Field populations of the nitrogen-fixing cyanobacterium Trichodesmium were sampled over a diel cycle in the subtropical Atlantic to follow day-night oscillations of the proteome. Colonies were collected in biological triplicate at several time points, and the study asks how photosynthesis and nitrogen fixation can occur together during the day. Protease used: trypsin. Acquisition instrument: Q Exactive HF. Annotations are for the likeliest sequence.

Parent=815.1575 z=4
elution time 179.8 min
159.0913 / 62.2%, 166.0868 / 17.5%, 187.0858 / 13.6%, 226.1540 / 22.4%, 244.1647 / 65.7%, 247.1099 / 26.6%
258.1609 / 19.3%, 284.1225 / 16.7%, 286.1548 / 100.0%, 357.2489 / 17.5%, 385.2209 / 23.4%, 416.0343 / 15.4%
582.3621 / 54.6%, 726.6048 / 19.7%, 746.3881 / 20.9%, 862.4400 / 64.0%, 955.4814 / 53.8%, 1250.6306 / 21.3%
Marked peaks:
244.1647 → y2+ +PK
357.2489 → y3+ +L
582.3621 → y5+ +PQ
862.4400 → y15++
955.4814 → y16++ +W
1250.6306 → y22++
286.1548 → b2+ +VW
385.2209 → b3+ +V
226.1540 → y2-H2O+
258.1609 → a2+
247.1099 → internal VM(+15.99)
284.1225 → internal PEG
159.0913 → Imm-W
Shortlist:
1. VWVM(+15.99)PEGYGSLLWTEANHGKEFQPQLPK: 90%
Modified residues: oxidation on M4
Chemical formula: C151H221N37O42S
Precursor mass error: -0.2 ppm
Bonds covered: 8 of 27
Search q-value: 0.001
Order not fixed by the main ion series: V1-W2, M4-E6, G7-L12, T14-Q23, P24-Q25, P27-K28